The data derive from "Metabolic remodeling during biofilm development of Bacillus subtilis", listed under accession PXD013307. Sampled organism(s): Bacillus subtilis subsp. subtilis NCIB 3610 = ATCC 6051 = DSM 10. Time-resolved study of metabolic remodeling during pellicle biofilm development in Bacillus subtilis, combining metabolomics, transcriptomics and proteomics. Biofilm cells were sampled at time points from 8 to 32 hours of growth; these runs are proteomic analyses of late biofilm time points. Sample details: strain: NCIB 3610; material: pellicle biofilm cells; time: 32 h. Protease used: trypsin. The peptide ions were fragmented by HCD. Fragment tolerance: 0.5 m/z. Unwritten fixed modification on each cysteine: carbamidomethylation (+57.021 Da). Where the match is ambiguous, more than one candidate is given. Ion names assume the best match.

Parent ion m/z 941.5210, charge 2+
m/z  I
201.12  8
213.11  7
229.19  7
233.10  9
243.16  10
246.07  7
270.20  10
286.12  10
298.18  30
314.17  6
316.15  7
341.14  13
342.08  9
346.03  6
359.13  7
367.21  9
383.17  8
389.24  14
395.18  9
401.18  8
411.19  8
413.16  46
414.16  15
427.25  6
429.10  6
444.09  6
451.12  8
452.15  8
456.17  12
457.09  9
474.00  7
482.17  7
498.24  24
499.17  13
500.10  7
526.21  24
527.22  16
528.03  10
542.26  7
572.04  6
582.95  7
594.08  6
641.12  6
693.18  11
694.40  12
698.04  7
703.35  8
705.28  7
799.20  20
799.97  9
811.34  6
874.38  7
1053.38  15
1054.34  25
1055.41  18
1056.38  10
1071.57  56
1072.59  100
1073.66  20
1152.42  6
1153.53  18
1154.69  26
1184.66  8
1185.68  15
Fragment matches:
y_3 +TLR	389.24
y_6 +NSI	703.35
y_10	1071.57
y_11 +L	1184.66
y_15^2+	799.20
b_3 +TAL	286.12
b_4 +P	383.17
b_8	811.34
y_2-H2O	270.20
ID: TALPAEDLPTGINSITLR
Confidence: strong
Modifications: none
Mass error: +3.6 ppm
Explained intensity: 16%
Bonds covered: 6 of 17
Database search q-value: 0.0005